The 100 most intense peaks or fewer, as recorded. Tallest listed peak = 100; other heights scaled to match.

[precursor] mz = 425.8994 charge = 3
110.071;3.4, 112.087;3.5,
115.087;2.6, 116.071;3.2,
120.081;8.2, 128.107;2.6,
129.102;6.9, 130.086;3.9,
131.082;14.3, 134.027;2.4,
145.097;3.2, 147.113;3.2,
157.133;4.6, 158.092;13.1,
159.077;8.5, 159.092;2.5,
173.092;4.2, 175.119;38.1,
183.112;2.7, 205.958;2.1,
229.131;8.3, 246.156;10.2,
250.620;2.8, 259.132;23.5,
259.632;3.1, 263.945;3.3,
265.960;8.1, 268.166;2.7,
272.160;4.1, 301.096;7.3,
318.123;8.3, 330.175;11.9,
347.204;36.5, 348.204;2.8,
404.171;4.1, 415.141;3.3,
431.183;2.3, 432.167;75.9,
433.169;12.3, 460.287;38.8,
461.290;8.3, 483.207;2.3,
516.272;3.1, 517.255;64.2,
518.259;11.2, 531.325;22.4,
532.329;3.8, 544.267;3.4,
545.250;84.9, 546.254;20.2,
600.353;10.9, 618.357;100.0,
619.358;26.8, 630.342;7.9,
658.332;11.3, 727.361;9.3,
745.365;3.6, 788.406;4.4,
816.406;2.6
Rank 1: C[+57.0215]R[+0.9840]NIISALTAR - 0.60 or C[+57.0215]RN[+0.9840]IISALTAR - 0.30
Taxon: Dreissena polymorpha | Observed mass: 1274.676 Da
Explained peaks (best match): 112.087 imm. R-NH3 | 131.082 internal SA-CO | 145.097 internal TA-CO | 158.092 y1-NH3 | 159.077 internal SA | 173.092 internal TA | 175.119 y1 | 229.131 y2-NH3 | 246.156 y2 | 272.160 internal ISA | 301.096 b2-NH3 | 318.123 b2 | 330.175 y3-NH3 | 347.204 y3 | 348.204 y3 iso1 | 404.171 a3 | 415.141 b3-NH3 | 432.167 b3 | 433.169 b3 iso1 | 460.287 y4 | 461.290 y4 iso1 | 517.255 a4 | 518.259 a4 iso1 | 531.325 y5 | 532.329 y5 iso1 | 545.250 b4 | 546.254 b4 iso1 | 618.357 y6 | 619.358 y6 iso1 | 630.342 a5 | 658.332 b5 | 727.361 b6-H2O | 745.365 b6 | 788.406 a7 | 816.406 b7

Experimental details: Derived from Dreissena polymorpha. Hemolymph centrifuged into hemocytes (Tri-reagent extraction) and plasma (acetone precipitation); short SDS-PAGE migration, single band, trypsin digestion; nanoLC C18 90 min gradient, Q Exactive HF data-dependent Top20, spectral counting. The enzyme used for digestion was trypsin. MS/MS acquired on Q Exactive HF.